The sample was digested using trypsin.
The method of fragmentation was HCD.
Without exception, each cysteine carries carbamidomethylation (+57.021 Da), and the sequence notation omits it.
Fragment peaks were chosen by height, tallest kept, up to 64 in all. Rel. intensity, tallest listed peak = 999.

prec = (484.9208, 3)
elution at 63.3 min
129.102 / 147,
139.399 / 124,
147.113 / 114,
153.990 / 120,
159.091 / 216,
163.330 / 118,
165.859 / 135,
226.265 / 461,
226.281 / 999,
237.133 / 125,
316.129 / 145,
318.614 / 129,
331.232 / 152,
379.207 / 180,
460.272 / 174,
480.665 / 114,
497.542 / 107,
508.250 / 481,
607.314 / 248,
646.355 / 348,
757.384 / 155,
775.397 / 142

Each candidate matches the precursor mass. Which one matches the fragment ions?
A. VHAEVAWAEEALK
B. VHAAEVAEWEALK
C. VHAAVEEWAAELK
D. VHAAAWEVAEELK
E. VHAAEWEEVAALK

VHAAEVAEWEALK, labeled B. Per candidate, the matched b and y ions number 5 for A, 9 for B, 5 for C, 3 for D and 5 for E.

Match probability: 0.99
Fragment annotation:
- y1-H2O, 129.102
- y1, 147.113
- immonium W, 159.091
- b2, 237.133
- int EW, 316.129
- y3, 331.232
- b4, 379.207
- y4, 460.272
- b5, 508.250
- b6, 607.314
- y5, 646.355
- y6-H2O, 757.384
- y6, 775.397